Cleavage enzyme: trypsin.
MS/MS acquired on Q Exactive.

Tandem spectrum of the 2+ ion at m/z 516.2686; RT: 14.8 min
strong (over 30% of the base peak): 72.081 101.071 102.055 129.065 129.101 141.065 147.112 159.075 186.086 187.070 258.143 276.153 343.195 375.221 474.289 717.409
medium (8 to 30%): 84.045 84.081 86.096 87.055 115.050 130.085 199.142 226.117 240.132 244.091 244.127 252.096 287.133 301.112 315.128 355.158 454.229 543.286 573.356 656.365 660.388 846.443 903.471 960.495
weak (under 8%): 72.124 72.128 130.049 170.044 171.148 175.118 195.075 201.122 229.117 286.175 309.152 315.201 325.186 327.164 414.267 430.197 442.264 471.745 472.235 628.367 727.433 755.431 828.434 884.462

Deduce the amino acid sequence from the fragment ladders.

Precursor: m/z 516.2686; charge: 2+; neutral mass: 1030.523 Da.

Start at 19.018 (water plus a proton) and follow the y series from the C-terminus:
y1 147.112: +128.094 = K
y2 276.153: +129.041 = E
y3 375.221: +99.068 = V
y4 474.289: +99.068 = V
y5 573.356: +99.067 = V
y6 660.388: +87.032 = S
y7 717.409: +57.021 = G
y8 846.443: +129.034 = E
y9 903.471: +57.028 = G
y10 960.495: +57.024 = G
Step from the final y ion to the whole peptide (MH+): 71.03 = A

Reading the b ions from the N-terminus, with a proton (1.007) as the start:
b? 129.065: +128.058 = a gap consistent with Q, or A + G
b? 186.086: +57.021 = G
b? 315.128: +129.042 = E

The matching sequence is AGGEGSVVVEK, which has a calculated mass of 1030.529 Da.

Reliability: confident
Interpreted peaks: 72.081 immonium V, 84.045 immonium E-H2O, 84.081 immonium K-NH3, 87.055 int(GG-CO), 101.071 a2+, 102.055 immonium E, 115.050 int(GG), 129.065 b2+, 129.101 y1-H2O+, 130.085 y1-NH3+, 147.112 y1+, 159.075 int(GE-CO), 171.148 int(VV-CO), 186.086 b3+, 187.070 int(GE), 199.142 int(VV), 201.122 int(VE-CO), 226.117 int(GSV-H2O), 229.117 int(VE), 244.091 int(GGE), 244.127 int(GSV), 258.143 y2-H2O+, 276.153 y2+, 286.175 int(SVV), 287.133 a4+, 301.112 int(GGEG), 315.128 b4+, 343.195 int(GSVV), 375.221 y3+, 471.745 y10-H2O++, 472.235 y10-NH3++, 474.289 y4+, 573.356 y5+, 660.388 y6+, 717.409 y7+, 828.434 y8-H2O+, 846.443 y8+, 903.471 y9+, 960.495 y10+